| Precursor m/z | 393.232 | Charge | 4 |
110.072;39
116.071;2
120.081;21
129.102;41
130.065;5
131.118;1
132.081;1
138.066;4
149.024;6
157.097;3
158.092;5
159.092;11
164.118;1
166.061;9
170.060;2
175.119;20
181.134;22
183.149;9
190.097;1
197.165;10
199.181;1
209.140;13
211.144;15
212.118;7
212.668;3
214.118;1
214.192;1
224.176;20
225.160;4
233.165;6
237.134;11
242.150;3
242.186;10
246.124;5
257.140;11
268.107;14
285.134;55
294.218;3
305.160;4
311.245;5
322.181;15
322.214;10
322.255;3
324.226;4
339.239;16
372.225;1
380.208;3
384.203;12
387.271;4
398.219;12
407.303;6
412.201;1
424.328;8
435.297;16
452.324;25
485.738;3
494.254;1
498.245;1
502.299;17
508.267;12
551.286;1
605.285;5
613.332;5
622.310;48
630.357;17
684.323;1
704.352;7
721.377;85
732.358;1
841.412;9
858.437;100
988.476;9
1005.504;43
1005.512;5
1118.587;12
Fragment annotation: y1 (175.119) | y3 (508.267) | y4 (622.310) | y5 (721.377) | y6 (858.437) | y7 (1005.504) | y8 (1118.587) | b2 (242.186) | b3 (339.239) | b4 (452.324) | y1-NH3 (158.092) | y2-NH3 (305.160) | y3-NH3++ (246.124) | y4-NH3 (605.285) | y5-NH3 (704.352) | y6-NH3 (841.412) | y7-NH3 (988.476) | y8-NH3++ (551.286) | b2-H2O (224.176) | b2-NH3 (225.160) | b3-NH3 (322.214) | b4-NH3 (435.297) | a2 (214.192) | a3 (311.245) | a4 (424.328) | internal-LP-CO (183.149) | internal-HV-CO (209.140) | internal-LP (211.144) | internal-VN (214.118) | internal-HV (237.134) | internal-FH-CO (257.140) | internal-FH (285.134) | internal-LPL (324.226) | internal-FHV (384.203) | internal-IFH (398.219) | internal-FHVN (498.245) | immonium H (110.072) | immonium F (120.081) | immonium W (159.092)
Peptide candidates: {"KLPLIFHVNWFR": "very strong"}
Chemical formula: C79H116N20O14
Explained intensity: 75%
Backbone bonds with an ion: 9 of 11

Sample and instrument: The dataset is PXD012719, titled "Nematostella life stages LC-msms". Organism of origin: Nematostella vectensis. Protease used: trypsin. Mass spectrometer used: Q Exactive. Multiply charged fragments may be listed at their singly charged m/z, since the data were charge-deconvoluted.